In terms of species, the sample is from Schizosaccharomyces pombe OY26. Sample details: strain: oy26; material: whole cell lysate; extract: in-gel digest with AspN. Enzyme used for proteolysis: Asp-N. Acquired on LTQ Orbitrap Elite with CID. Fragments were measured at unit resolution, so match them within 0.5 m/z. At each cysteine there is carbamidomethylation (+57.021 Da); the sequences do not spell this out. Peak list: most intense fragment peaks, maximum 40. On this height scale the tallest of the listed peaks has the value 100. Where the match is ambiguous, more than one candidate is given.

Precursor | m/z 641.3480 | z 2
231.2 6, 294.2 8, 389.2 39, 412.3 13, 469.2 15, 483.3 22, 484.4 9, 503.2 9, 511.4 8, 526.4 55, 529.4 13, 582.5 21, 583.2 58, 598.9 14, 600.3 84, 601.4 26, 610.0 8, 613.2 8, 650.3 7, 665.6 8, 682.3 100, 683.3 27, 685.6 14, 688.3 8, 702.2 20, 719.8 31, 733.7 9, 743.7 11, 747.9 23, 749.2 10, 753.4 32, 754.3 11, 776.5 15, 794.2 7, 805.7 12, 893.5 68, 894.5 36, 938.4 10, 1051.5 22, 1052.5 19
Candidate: DICPPVAGQLLV
Chance of being right: 99%
Alternatives: none in contention
Elemental formula: C57H96N14O17S
Calculated mass: 1280.6799 Da
Precursor error: +1.2 ppm
Cleavages seen: 6 of 11
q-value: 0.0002
From protein: Putative alanine aminotransferase (alt1, Q10334)
Residues: 344-355
Organism: Schizosaccharomyces pombe
Observed mass: 1280.681 Da
Explained peaks: {"y2": 231.2, "b3": 389.2, "y5": 529.4, "b5": 583.2, "y6": 600.3, "y6 M+1": 601.4, "b6": 682.3, "b6 M+1": 683.3, "b7": 753.4, "b7 M+1": 754.3, "y9": 893.5, "y9 M+1": 894.5, "b9": 938.4, "b10": 1051.5}